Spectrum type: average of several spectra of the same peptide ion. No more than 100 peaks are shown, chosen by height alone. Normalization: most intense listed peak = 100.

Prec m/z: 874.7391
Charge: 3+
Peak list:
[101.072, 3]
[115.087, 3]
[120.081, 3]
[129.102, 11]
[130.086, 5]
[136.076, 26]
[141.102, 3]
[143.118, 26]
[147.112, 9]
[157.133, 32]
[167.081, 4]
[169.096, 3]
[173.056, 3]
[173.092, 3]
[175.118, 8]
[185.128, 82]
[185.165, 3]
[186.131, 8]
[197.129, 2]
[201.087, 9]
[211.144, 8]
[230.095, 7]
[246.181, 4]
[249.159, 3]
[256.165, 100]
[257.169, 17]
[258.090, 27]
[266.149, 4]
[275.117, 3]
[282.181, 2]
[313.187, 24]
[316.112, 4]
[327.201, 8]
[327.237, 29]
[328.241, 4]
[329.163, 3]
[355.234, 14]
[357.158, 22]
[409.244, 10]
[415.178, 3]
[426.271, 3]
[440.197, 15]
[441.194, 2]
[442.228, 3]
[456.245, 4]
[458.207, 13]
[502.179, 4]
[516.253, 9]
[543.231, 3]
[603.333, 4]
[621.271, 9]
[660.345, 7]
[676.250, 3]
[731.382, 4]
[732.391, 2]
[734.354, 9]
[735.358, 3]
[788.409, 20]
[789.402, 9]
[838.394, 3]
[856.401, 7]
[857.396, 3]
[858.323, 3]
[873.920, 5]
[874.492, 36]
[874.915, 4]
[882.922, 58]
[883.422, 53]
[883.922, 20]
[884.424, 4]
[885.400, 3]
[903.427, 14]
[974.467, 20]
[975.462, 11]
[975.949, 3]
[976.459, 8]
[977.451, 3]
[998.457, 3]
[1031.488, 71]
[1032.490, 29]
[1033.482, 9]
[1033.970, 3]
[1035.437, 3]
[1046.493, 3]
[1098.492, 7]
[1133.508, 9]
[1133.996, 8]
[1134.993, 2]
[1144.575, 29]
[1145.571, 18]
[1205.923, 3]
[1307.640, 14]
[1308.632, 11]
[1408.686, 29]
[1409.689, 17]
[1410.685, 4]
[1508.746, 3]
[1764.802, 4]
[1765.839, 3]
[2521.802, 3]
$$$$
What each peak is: y14 1508.746 | b2 +IA 185.128 | b3 +A 256.165 | b4 +V 355.234 | b5 +A 426.271 | b9 856.401 | b9-H2O 838.394 | a2 157.133 | a4 327.237 | internal AAVA 313.187 | internal AED 316.112 | internal VAED 415.178 | immonium Y 136.076 | b2 iso1 186.131 | b3 iso1 257.169 | a4 iso1 328.241 | b9 iso1 857.396
Match: IAAVAEDGEPC(cm)VTYIGADGAGHYVK(cm)
Probability: 90%
PTMs: carboxymethylation on C11 and carboxymethylation on K25
Formula: C114H172N28O41S
Calculated monoisotopic mass: 2621.1955 Da
Intensity explained: 30%
Source protein: 6-phosphogluconate dehydrogenase, decarboxylating (gnd, P00350)
Protein positions: 159-183
Order taken from the database: I1-A2, E6-E9, P10-C11, V12-K25

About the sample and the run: The sample material stems from Escherichia coli. The fragments were produced by HCD.